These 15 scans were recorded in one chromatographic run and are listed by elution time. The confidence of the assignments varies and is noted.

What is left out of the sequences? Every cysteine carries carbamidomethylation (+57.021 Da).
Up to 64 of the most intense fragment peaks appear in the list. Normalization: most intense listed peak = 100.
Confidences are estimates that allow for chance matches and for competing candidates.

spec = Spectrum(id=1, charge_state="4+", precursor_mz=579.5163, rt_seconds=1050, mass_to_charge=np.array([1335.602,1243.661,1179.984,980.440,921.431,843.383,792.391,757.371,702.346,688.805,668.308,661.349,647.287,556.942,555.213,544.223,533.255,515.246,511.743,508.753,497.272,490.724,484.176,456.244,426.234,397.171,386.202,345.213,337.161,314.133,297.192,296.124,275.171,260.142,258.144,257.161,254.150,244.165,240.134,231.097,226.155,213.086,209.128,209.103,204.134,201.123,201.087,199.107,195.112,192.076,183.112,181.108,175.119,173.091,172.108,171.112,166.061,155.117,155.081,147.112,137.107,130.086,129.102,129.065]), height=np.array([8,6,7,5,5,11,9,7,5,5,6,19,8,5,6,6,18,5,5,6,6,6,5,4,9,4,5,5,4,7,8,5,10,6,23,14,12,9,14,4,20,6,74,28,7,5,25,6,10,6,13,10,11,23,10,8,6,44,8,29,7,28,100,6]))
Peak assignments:
m/z 147.112: y1
m/z 275.171: y2
m/z 533.255: y4
m/z 661.349: y5
m/z 792.391: y6
m/z 921.431: y7
m/z 511.743: y8^2+
m/z 1335.602: y11
m/z 668.308: y11^2+
m/z 226.155: b2
m/z 297.192: b3
m/z 426.234: b4
m/z 497.272: b5
m/z 843.383: b9
m/z 980.440: b10
m/z 490.724: b10^2+
m/z 647.287: b13^2+
m/z 129.102: y1-H2O
m/z 130.086: y1-NH3
m/z 257.161: y2-H2O
m/z 258.144: y2-NH3
m/z 386.202: y3-H2O
m/z 515.246: y4-H2O
m/z 209.128: b2-NH3
m/z 240.134: b5-H2O^2+
m/z 688.805: b14-H2O^2+
m/z 171.112: int. PT-CO
m/z 173.091: int. AE-CO
m/z 199.107: int. PT
m/z 201.087: int. AE
m/z 213.086: int. TE-H2O
m/z 231.097: int. TE
m/z 260.142: int. MK
m/z 296.124: int. PTD-H2O
m/z 314.133: int. PTD
m/z 544.223: int. PTDTE
Match: [Delta:H(2)C(2)]-AKAEASSGDHPTDTEMKEEQK
ID confidence: good
Lower-ranked matches: none close
Modified residues: an acetaldehyde adduct on the N-terminus
Neutral mass: 2314.036 Da

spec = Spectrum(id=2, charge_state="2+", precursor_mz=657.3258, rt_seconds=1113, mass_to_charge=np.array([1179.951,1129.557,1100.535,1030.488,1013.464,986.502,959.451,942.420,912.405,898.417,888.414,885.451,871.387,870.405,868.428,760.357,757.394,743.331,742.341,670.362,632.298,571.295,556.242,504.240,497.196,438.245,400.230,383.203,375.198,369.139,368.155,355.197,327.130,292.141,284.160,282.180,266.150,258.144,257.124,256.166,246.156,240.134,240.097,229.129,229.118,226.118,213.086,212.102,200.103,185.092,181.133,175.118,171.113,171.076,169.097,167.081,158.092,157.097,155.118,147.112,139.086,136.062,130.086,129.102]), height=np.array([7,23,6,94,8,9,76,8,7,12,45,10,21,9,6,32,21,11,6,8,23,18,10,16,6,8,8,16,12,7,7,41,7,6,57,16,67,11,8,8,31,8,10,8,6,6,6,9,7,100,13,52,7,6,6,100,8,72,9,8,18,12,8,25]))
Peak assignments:
m/z 175.118: y1
m/z 246.156: y2
m/z 375.198: y3
m/z 504.240: y4
m/z 632.298: y5
m/z 760.357: y6
m/z 888.414: y7
m/z 959.451: y8
m/z 1030.488: y9
m/z 1129.557: y10
m/z 185.092: b2
m/z 284.160: b3
m/z 355.197: b4
m/z 158.092: y1-NH3
m/z 229.129: y2-NH3
m/z 742.341: y6-H2O
m/z 743.331: y6-NH3
m/z 870.405: y7-H2O
m/z 871.387: y7-NH3
m/z 942.420: y8-NH3
m/z 1013.464: y9-NH3
m/z 167.081: b2-H2O
m/z 266.150: b3-H2O
m/z 157.097: a2
m/z 256.166: a3
m/z 171.113: int. VA
m/z 200.103: int. AQ
m/z 240.134: int. SVA-H2O
m/z 257.124: int. QQ
m/z 258.144: int. SVA
Match: [Delta:H(2)C(2)]-ASVAAQQQEEAR
ID confidence: good
Lower-ranked matches: none close
Modified residues: an acetaldehyde adduct on the N-terminus
Neutral mass: 1312.637 Da

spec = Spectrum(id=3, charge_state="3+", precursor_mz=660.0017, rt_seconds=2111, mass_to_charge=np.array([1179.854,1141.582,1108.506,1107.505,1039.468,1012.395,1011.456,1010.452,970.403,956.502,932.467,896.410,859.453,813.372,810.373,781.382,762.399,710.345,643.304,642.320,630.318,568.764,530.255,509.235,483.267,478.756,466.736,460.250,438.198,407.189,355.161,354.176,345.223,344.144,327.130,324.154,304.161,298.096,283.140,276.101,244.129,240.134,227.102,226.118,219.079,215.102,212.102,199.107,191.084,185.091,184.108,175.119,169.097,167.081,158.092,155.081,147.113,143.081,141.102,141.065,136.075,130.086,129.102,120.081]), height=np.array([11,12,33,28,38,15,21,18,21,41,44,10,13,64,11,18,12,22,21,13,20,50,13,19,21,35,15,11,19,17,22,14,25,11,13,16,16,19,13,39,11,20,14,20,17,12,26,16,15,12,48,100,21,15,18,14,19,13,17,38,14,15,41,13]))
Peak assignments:
m/z 175.119: y1
m/z 483.267: y5
m/z 762.399: y8
m/z 859.453: y9
m/z 956.502: y10
m/z 478.756: y10^2+
m/z 1141.582: y13
m/z 141.065: b2
m/z 240.134: b3
m/z 355.161: b4
m/z 158.092: y1-NH3
m/z 438.198: b5-H2O
m/z 509.235: b6-H2O
m/z 212.102: int. GPG
m/z 226.118: int. PAG
m/z 244.129: int. TAA
m/z 283.140: int. PAGG
m/z 354.176: int. PAGGA
Match: [Delta:H(2)C(2)]-GGVDTAAAPAGGAPPAHAPGPGR
ID confidence: tentative
Lower-ranked matches: none close
Neutral mass: 1976.983 Da

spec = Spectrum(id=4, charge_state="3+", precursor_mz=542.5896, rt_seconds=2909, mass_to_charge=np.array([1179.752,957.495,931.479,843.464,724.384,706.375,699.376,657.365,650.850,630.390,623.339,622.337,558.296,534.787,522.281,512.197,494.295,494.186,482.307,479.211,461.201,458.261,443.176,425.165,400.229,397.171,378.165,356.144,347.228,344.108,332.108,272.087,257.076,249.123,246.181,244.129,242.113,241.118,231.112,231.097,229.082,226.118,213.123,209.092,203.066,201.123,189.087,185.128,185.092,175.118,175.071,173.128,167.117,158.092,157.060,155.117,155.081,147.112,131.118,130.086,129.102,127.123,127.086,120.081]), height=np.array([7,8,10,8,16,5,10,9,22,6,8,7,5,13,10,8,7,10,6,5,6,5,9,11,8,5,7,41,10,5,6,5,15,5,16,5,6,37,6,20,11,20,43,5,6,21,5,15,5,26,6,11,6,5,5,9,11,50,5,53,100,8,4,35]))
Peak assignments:
m/z 147.112: y1
m/z 246.181: y2
m/z 347.228: y3
m/z 494.295: y4
m/z 623.339: y5
m/z 724.384: y6
m/z 241.118: b2
m/z 356.144: b3
m/z 443.176: b4
m/z 129.102: y1-H2O
m/z 130.086: y1-NH3
m/z 706.375: y6-H2O
m/z 425.165: b4-H2O
m/z 512.197: b5-H2O
m/z 213.123: a2
m/z 332.108: int. SED
m/z 378.165: int. TEF
m/z 479.211: int. TEFT
m/z 120.081: immonium F
Match: [Delta:H(2)C(2)]-VDDSSEDKTEFTVK
ID confidence: good
Lower-ranked matches: none close
Modified residues: an acetaldehyde adduct on the N-terminus
Neutral mass: 1624.747 Da

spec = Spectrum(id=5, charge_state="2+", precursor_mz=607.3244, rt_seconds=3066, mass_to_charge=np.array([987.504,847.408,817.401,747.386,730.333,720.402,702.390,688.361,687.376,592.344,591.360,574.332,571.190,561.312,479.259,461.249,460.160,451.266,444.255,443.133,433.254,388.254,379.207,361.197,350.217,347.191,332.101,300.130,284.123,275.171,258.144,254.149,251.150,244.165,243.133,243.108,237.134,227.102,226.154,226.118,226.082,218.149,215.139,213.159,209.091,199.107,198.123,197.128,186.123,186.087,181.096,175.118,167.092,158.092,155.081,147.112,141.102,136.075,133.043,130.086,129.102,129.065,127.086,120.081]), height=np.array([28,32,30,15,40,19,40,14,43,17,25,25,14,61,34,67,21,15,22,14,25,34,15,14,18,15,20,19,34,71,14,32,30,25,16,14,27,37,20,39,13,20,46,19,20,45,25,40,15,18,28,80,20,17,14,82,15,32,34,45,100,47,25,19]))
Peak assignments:
m/z 147.112: y1
m/z 347.191: y3
m/z 747.386: y7
m/z 155.081: b1
m/z 226.118: b2
m/z 129.102: y1-H2O
m/z 130.086: y1-NH3
m/z 258.144: y2-H2O
m/z 209.091: b2-NH3
m/z 720.402: b7-H2O
m/z 127.086: a1
m/z 198.123: a2
Match: [Delta:H(2)C(2)]-QAQILASEAEK
ID confidence: good
Lower-ranked matches: none close
Modified residues: an acetaldehyde adduct on the N-terminus
Neutral mass: 1212.634 Da

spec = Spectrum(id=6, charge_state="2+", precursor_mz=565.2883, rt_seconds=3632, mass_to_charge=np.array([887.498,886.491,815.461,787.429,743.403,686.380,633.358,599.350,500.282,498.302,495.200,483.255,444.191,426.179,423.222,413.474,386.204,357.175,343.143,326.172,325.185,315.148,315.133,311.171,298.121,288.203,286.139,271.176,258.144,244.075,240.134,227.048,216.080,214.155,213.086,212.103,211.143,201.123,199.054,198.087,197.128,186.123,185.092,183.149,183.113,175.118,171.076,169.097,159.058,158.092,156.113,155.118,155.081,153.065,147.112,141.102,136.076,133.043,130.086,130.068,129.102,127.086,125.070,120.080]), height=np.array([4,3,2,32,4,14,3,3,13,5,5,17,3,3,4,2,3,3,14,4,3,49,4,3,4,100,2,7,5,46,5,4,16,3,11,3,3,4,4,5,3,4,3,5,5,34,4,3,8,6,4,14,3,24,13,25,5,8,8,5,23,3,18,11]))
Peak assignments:
m/z 175.118: y1
m/z 288.203: y2
m/z 500.282: y4
m/z 599.350: y5
m/z 686.380: y6
m/z 787.429: y7
m/z 886.491: y8
m/z 244.075: b2
m/z 343.143: b3
m/z 444.191: b4
m/z 158.092: y1-NH3
m/z 271.176: y2-NH3
m/z 386.204: y3-NH3
m/z 483.255: y4-NH3
m/z 426.179: b4-H2O
m/z 159.058: a1
m/z 216.080: a2
m/z 315.148: a3
m/z 183.113: int. VT-H2O
m/z 185.092: int. PD-CO
m/z 197.128: int. VP
m/z 201.123: int. VT
m/z 213.086: int. PD
m/z 240.134: int. GVT-H2O
m/z 258.144: int. GVT
m/z 326.172: int. PDI
m/z 133.043: immonium C(cam)
Match: [Delta:H(2)C(2)]-CGVTSVPDIR
ID confidence: good
Lower-ranked matches: none close
Modified residues: an acetaldehyde adduct on the N-terminus
Neutral mass: 1128.562 Da

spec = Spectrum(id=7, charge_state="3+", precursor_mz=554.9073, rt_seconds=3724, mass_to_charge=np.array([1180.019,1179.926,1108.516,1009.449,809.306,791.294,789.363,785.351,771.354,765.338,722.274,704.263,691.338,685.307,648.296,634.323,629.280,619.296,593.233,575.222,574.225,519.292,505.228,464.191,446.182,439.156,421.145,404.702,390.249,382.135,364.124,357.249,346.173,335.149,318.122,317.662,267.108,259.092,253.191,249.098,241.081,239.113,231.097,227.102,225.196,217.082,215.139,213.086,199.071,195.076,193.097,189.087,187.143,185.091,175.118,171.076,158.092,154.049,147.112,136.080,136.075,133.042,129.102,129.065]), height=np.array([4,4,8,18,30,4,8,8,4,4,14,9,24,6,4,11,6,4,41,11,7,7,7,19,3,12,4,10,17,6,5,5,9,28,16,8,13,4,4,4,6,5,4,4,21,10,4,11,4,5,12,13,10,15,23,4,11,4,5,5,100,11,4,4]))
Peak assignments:
m/z 175.118: y1
m/z 335.149: y2
m/z 464.191: y3
m/z 593.233: y4
m/z 722.274: y5
m/z 809.306: y6
m/z 253.191: b2
m/z 390.249: b3
m/z 519.292: b4
m/z 634.323: b5
m/z 317.662: b5^2+
m/z 691.338: b6
m/z 346.173: b6^2+
m/z 158.092: y1-NH3
m/z 318.122: y2-NH3
m/z 446.182: y3-H2O
m/z 575.222: y4-H2O
m/z 704.263: y5-H2O
m/z 791.294: y6-H2O
m/z 225.196: a2
m/z 189.087: int. SE-CO
m/z 199.071: int. SE-H2O
m/z 217.082: int. SE
m/z 231.097: int. EE-CO
m/z 239.113: int. HE-CO
m/z 241.081: int. EE-H2O
m/z 249.098: int. HE-H2O
m/z 259.092: int. EE
m/z 267.108: int. HE
m/z 364.124: int. HED-H2O
m/z 382.135: int. HED
m/z 439.156: int. HEDG
m/z 133.042: immonium C(cam)
m/z 136.075: immonium Y
Match: [Delta:H(2)C(2)]-IIHEDGYSEEECR
ID confidence: good
Lower-ranked matches: none close
Modified residues: an acetaldehyde adduct on the N-terminus
Neutral mass: 1661.700 Da

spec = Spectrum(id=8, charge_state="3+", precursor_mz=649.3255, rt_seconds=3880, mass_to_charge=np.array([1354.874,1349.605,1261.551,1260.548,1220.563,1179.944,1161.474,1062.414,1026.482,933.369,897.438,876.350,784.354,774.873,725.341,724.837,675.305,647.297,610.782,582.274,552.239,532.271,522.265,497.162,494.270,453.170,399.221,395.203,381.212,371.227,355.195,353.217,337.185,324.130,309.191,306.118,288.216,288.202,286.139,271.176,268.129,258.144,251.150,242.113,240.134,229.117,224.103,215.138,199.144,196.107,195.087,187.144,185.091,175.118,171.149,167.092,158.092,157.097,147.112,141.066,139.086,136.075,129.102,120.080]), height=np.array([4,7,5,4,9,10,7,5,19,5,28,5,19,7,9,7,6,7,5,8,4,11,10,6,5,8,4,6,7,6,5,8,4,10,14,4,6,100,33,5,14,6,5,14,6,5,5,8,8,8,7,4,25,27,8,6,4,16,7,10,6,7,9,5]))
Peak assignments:
m/z 175.118: y1
m/z 288.202: y2
m/z 532.271: y4
m/z 647.297: y5
m/z 784.354: y6
m/z 897.438: y7
m/z 1026.482: y8
m/z 582.274: y9^2+
m/z 1220.563: y10
m/z 610.782: y10^2+
m/z 1349.605: y11
m/z 675.305: y11^2+
m/z 724.837: y12^2+
m/z 185.091: b2
m/z 286.139: b3
m/z 399.221: b4
m/z 158.092: y1-NH3
m/z 271.176: y2-NH3
m/z 268.129: b3-H2O
m/z 381.212: b4-H2O
m/z 157.097: a2
m/z 258.144: a3
m/z 371.227: a4
m/z 167.092: int. GH-CO
m/z 171.149: int. VV-CO
m/z 187.144: int. TI-CO
m/z 195.087: int. GH
m/z 199.144: int. VV
m/z 215.138: int. TI
m/z 229.117: int. VE
m/z 251.150: int. LH
m/z 306.118: int. EGH-H2O
m/z 324.130: int. EGH
m/z 453.170: int. EGHE
m/z 497.162: int. HDED
m/z 725.341: y12^2+ M+1
Match: [Delta:H(2)C(2)]-TGTIVVEGHELHDEDIR
ID confidence: good
Lower-ranked matches: none close
Modified residues: an acetaldehyde adduct on the N-terminus
Neutral mass: 1944.955 Da

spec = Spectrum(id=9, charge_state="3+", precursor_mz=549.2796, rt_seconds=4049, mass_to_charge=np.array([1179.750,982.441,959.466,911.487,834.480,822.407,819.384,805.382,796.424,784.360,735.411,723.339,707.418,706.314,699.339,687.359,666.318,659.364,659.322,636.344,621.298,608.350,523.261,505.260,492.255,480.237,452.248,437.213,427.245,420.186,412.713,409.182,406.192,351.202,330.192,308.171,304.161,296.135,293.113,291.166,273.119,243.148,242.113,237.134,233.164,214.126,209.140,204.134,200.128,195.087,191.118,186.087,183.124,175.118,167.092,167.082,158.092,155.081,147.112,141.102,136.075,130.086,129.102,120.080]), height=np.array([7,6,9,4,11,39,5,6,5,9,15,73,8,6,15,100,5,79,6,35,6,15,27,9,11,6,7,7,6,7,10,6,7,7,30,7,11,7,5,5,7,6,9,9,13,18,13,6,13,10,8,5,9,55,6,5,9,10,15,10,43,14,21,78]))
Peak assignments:
m/z 175.118: y1
m/z 437.213: y3
m/z 666.318: y5
m/z 723.339: y6
m/z 822.407: y7
m/z 959.466: y8
m/z 480.237: y8^2+
m/z 183.124: b1
m/z 330.192: b2
m/z 427.245: b3
m/z 214.126: b3^2+
m/z 687.359: b5
m/z 412.713: b6^2+
m/z 158.092: y1-NH3
m/z 273.119: y2-NH3
m/z 420.186: y3-NH3
m/z 706.314: y6-NH3
m/z 805.382: y7-NH3
m/z 659.364: a5
m/z 186.087: int. GQ
m/z 209.140: int. HV-CO
m/z 237.134: int. HV
m/z 120.080: immonium F
m/z 136.075: immonium Y
Match: [Delta:H(2)C(2)]-RFPPYHVGQTFDR
ID confidence: good
Lower-ranked matches: none close
Modified residues: an acetaldehyde adduct on the N-terminus
Neutral mass: 1644.817 Da

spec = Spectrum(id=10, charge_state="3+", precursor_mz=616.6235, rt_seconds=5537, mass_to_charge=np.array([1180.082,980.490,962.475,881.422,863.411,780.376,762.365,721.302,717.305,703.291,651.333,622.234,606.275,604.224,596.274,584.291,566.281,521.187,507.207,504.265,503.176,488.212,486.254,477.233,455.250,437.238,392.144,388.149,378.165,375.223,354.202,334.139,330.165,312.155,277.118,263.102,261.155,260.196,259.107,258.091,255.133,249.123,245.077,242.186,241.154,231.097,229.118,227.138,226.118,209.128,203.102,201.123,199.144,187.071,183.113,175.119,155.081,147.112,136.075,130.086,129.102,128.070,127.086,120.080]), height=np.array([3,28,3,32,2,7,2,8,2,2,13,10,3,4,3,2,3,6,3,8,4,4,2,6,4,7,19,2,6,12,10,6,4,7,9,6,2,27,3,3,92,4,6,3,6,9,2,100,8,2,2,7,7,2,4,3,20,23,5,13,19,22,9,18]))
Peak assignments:
m/z 147.112: y1
m/z 261.155: y3
m/z 155.081: b2
m/z 226.118: b3
m/z 488.212: b5
m/z 129.102: y1-H2O
m/z 130.086: y1-NH3
m/z 127.086: a2
m/z 120.080: immonium F
m/z 136.075: immonium Y
Match: [Delta:H(2)C(2)]-AGAFDAVPCYHWSVGGK
ID confidence: speculative
Lower-ranked matches: none close
Neutral mass: 1846.849 Da

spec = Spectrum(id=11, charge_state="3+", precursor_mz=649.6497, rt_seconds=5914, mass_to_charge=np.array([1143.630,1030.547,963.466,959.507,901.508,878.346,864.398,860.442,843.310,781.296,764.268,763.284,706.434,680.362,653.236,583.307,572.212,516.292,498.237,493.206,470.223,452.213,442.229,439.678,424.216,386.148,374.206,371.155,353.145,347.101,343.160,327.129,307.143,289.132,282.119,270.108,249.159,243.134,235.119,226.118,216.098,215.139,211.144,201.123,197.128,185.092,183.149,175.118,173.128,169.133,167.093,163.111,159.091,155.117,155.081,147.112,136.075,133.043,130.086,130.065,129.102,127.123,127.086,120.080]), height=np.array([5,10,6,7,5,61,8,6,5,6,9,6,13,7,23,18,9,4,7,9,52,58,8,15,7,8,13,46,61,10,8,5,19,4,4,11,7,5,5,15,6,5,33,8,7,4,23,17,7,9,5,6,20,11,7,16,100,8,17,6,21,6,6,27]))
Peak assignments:
m/z 147.112: y1
m/z 307.143: y2
m/z 493.206: y4
m/z 653.236: y5
m/z 781.296: y6
m/z 878.346: y7
m/z 439.678: y7^2+
m/z 155.081: b2
m/z 270.108: b3
m/z 371.155: b4
m/z 470.223: b5
m/z 583.307: b6
m/z 680.362: b7
m/z 129.102: y1-H2O
m/z 130.086: y1-NH3
m/z 289.132: y2-H2O
m/z 763.284: y6-H2O
m/z 764.268: y6-NH3
m/z 353.145: b4-H2O
m/z 452.213: b5-H2O
m/z 127.086: a2
m/z 343.160: a4
m/z 442.229: a5
m/z 173.128: int. TV-CO
m/z 183.149: int. IP-CO
m/z 201.123: int. TV
m/z 211.144: int. IP
m/z 226.118: int. PQ
m/z 347.101: int. CGE
m/z 374.206: int. PLY
m/z 386.148: int. PQC
m/z 572.212: int. PQCGE
m/z 133.043: immonium C(cam)
m/z 136.075: immonium Y
Match: [Delta:H(2)C(2)]-AGDTVIPLYIPQCGECK
ID confidence: good
Lower-ranked matches: none close
Modified residues: an acetaldehyde adduct on the N-terminus
Neutral mass: 1945.927 Da

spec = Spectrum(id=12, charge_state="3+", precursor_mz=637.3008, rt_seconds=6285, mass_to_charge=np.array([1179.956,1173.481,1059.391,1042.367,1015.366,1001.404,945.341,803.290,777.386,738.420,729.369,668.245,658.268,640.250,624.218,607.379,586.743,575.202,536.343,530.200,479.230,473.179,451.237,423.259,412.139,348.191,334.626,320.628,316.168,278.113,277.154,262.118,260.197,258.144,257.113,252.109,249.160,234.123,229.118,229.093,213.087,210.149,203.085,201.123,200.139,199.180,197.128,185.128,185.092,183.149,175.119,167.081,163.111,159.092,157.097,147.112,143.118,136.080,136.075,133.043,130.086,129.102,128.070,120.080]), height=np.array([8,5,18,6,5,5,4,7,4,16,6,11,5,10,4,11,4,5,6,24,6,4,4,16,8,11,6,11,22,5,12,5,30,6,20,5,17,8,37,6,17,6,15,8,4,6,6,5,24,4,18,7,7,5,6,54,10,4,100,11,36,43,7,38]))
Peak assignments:
m/z 147.112: y1
m/z 260.197: y2
m/z 423.259: y3
m/z 536.343: y4
m/z 607.379: y5
m/z 738.420: y6
m/z 128.070: b1
m/z 257.113: b2
m/z 668.245: b5
m/z 334.626: b5^2+
m/z 473.179: b7^2+
m/z 1059.391: b8
m/z 530.200: b8^2+
m/z 586.743: b9^2+
m/z 129.102: y1-H2O
m/z 130.086: y1-NH3
m/z 1042.367: b8-NH3
m/z 229.118: a2
m/z 640.250: a5
m/z 185.128: int. AL
m/z 203.085: int. MA
m/z 229.093: int. NN
m/z 249.160: int. LY-CO
m/z 252.109: int. NH
m/z 277.154: int. LY
m/z 278.113: int. YN
m/z 316.168: int. IMA
m/z 348.191: int. ALY
m/z 412.139: int. CNH
m/z 479.230: int. MALY
m/z 575.202: int. CNHY
m/z 133.043: immonium C(cam)
m/z 136.075: immonium Y
Match: [Delta:H(2)C(2)]-TECNHYNNIMALYLK
ID confidence: fair
Lower-ranked matches: none close
Neutral mass: 1908.881 Da

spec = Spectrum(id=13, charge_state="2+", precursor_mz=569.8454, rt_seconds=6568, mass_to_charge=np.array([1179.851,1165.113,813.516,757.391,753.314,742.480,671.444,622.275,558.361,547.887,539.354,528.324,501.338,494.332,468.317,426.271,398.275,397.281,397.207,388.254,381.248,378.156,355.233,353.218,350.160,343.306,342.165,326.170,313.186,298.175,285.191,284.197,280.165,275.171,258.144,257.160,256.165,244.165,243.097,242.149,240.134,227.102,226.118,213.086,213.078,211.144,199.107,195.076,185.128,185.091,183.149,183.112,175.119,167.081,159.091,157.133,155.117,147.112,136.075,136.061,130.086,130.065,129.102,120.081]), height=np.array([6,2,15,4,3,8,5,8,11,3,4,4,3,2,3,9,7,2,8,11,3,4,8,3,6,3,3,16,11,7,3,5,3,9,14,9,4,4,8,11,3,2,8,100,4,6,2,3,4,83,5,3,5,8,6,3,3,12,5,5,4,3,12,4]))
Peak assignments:
m/z 147.112: y1
m/z 275.171: y2
m/z 388.254: y3
m/z 501.338: y4
m/z 558.361: y5
m/z 671.444: y6
m/z 742.480: y7
m/z 813.516: y8
m/z 213.086: b2
m/z 326.170: b3
m/z 397.207: b4
m/z 129.102: y1-H2O
m/z 130.086: y1-NH3
m/z 257.160: y2-H2O
m/z 258.144: y2-NH3
m/z 195.076: b2-H2O
m/z 185.091: a2
m/z 298.175: a3
m/z 157.133: int. AI-CO
m/z 185.128: int. AI
m/z 242.149: int. LQ
m/z 256.165: int. AIA
m/z 284.197: int. LGL
m/z 313.186: int. AALG
m/z 355.233: int. LLQ
m/z 397.281: int. LGLL
Match: [Delta:H(2)C(2)]-DAIAALGLLQK
ID confidence: good
Lower-ranked matches: none close
Modified residues: an acetaldehyde adduct on the N-terminus
Neutral mass: 1137.676 Da

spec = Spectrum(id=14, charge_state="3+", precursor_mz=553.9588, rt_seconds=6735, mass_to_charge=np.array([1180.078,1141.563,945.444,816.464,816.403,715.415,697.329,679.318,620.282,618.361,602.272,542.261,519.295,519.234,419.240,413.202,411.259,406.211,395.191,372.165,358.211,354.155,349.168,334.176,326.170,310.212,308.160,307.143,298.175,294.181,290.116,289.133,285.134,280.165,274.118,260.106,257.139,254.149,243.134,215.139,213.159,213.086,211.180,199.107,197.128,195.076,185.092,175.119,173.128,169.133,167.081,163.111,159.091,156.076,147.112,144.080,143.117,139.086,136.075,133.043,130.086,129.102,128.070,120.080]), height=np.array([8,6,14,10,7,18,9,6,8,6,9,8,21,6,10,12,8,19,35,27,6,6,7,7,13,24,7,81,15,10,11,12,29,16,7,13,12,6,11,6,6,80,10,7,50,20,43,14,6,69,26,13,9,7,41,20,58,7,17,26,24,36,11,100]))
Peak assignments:
m/z 147.112: y1
m/z 307.143: y2
m/z 406.211: y3
m/z 519.295: y4
m/z 618.361: y5
m/z 715.415: y6
m/z 358.211: y6^2+
m/z 816.464: y7
m/z 213.086: b2
m/z 326.170: b3
m/z 413.202: b4
m/z 697.329: b6
m/z 349.168: b6^2+
m/z 945.444: b8
m/z 1141.563: b10
m/z 129.102: y1-H2O
m/z 130.086: y1-NH3
m/z 289.133: y2-H2O
m/z 290.116: y2-NH3
m/z 195.076: b2-H2O
m/z 308.160: b3-H2O
m/z 395.191: b4-H2O
m/z 542.261: b5-H2O
m/z 679.318: b6-H2O
m/z 128.070: a1
m/z 185.092: a2
m/z 298.175: a3
m/z 169.133: int. PV-CO
m/z 197.128: int. PV
m/z 199.107: int. TP
m/z 213.159: int. VL
m/z 257.139: int. FH-CO
m/z 260.106: int. VC
m/z 285.134: int. FH
m/z 310.212: int. PVL
m/z 354.155: int. SFH-H2O
m/z 372.165: int. SFH
m/z 411.259: int. TPVL
m/z 519.234: int. SFHF
m/z 120.080: immonium F
m/z 133.043: immonium C(cam)
Match: [Delta:H(2)C(2)]-EGISFHFTPVLVCK
ID confidence: good
Lower-ranked matches: none close
Modified residues: an acetaldehyde adduct on the N-terminus
Neutral mass: 1658.855 Da

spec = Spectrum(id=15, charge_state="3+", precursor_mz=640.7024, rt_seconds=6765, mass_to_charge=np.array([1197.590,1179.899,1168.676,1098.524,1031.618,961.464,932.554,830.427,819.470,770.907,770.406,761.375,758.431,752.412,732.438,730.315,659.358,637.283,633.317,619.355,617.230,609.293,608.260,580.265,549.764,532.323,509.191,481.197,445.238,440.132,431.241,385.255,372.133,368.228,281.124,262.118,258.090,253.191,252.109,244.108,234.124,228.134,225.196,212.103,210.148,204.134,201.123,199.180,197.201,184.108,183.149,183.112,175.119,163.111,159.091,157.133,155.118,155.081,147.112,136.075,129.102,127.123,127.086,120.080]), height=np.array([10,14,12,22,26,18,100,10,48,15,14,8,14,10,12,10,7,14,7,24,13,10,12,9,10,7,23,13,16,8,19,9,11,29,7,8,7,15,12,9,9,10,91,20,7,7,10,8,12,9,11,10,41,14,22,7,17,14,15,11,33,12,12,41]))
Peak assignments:
m/z 175.119: y1
m/z 385.255: y3
m/z 532.323: y4
m/z 619.355: y5
m/z 732.438: y6
m/z 819.470: y7
m/z 932.554: y8
m/z 1031.618: y9
m/z 1168.676: y10
m/z 770.406: y13^2+
m/z 253.191: b2
m/z 752.412: b6
m/z 445.238: b7^2+
m/z 368.228: y3-NH3
m/z 225.196: a2
m/z 183.112: int. LS-H2O
m/z 201.123: int. LS
m/z 252.109: int. NH
m/z 258.090: int. PC
m/z 372.133: int. PCN
m/z 509.191: int. PCNH
m/z 608.260: int. PCNHV
m/z 120.080: immonium F
m/z 770.907: y13^2+ M+1
Match: [Delta:H(2)C(2)]-IIKPCNHVLSLSFPIR
ID confidence: good
Lower-ranked matches: none close
Modified residues: an acetaldehyde adduct on the N-terminus
Neutral mass: 1919.085 Da

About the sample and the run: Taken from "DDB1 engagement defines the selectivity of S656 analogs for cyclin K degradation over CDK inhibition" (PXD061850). The sample was obtained from Homo sapiens. The study characterises S656, a molecular glue degrader that drives CRL4-dependent degradation of cyclin K, found in a phenotypic screen of primary acute myeloid leukemia specimens. Whole-proteome mass spectrometry compared OCI-AML5 cells treated for 5 hours with 8 µM S656 or DMSO vehicle in biological triplicate. Sample conditions: strain: OCI-AML5; material: cells. Proteins were cut into peptides with trypsin. Peptides were fragmented with HCD and the spectra were recorded on Q Exactive HF.